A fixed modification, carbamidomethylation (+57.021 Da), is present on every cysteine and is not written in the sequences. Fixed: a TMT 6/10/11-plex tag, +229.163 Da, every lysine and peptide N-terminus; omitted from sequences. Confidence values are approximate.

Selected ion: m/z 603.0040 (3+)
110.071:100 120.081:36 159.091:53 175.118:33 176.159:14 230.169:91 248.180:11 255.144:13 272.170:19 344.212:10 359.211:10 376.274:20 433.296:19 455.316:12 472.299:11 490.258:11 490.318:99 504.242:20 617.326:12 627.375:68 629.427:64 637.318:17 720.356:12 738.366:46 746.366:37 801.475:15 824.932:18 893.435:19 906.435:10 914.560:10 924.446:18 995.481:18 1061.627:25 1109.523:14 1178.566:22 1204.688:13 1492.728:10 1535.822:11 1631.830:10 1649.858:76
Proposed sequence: NCLEFLGDKPR
Confidence: very strong, 99%
Also possible: -
Modifications: only the fixed ones; Elemental formula: C74[13C]8H133N19[15N]2O22S; Bond coverage: 9 of 10; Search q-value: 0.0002; From protein: Protein kinase domain-containing protein (NEMVEDRAFT_v1g205307, A7S1E1); Protein's organism: Nematostella vectensis; Neutral mass: 1805.990 Da; Order taken from the database: G7-D8
Assigned peaks:
230.169: cleaved tag
629.427: y(3)
746.366: b(4)
120.081: immonium F
175.118: y(1)
1061.627: y(7)
1178.566: b(8)
504.242: b(2)
272.170: y(2)
893.435: b(5)
801.475: y(5)
255.144: y(2)-NH3
617.326: b(3)
1535.822: b(9)
344.212: b(1)
914.560: y(6)

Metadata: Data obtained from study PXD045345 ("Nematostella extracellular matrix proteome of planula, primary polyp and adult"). The sample was taken from Nematostella vectensis. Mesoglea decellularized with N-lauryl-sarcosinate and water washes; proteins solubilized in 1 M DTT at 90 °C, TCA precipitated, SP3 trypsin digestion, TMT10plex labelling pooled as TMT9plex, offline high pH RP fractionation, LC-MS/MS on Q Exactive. Conditions of this sample: material: decellularized mesoglea (extracellular matrix). Protein digestion was performed with trypsin. The experiment used Q Exactive as its mass spectrometer.